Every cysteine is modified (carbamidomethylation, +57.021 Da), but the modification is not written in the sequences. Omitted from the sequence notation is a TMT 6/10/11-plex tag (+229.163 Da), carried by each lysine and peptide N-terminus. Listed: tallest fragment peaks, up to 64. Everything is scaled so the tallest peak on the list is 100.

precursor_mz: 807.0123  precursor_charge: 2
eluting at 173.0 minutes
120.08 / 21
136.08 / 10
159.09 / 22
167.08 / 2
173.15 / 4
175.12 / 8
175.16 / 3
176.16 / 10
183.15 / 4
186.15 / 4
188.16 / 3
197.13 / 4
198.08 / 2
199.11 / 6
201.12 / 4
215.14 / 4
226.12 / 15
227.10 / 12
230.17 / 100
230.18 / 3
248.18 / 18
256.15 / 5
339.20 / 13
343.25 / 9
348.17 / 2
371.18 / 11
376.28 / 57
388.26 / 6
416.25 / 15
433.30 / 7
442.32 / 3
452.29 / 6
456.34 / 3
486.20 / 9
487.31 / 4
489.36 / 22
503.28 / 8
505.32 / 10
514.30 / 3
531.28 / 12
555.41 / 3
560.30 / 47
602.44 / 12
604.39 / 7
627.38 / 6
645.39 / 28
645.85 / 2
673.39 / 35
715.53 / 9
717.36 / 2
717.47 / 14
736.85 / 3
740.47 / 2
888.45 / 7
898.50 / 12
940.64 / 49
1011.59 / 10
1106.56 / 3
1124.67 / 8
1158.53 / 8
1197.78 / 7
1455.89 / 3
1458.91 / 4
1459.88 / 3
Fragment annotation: {"immonium W": 159.09, "internal PQ": 226.12, "intact tag": 230.17, "internal IPQ": 339.20, "y1+": 376.28, "a1+": 388.26, "b1+": 416.25, "internal IPQL": 452.29, "y2+": 489.36, "b2+": 503.28, "b3+": 560.30, "y3+": 602.44, "a4+": 645.39, "b4+": 673.39, "y4+": 715.53, "b6+": 898.50, "y6+": 940.64, "b7+": 1011.59, "b8+": 1124.67, "y9+": 1197.78}
Putative peptide: WSGIPQLLLK
ID confidence: 99%
PTMs: only the fixed ones
Monoisotopic mass: 1612.0118 Da
Intensity explained: 64%
Cleavages seen: 8 of 9
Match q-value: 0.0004
Source protein: Short transient receptor potential channel 4-associated protein (TRPC4AP, Q8TEL6)
Location: 71-80
Neutral mass: 1612.010 Da

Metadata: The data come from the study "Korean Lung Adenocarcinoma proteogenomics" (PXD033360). Sample: Homo sapiens. Recorded for this sample: material: lung tissue; clinical group: never-smoker lung adenocarcinoma without EGFR or ALK alteration; extract: tryptic peptides, high-pH reversed-phase fraction, global proteome; fraction: 8. The enzyme used for digestion was trypsin. MS/MS on Q Exactive, fragmentation by HCD.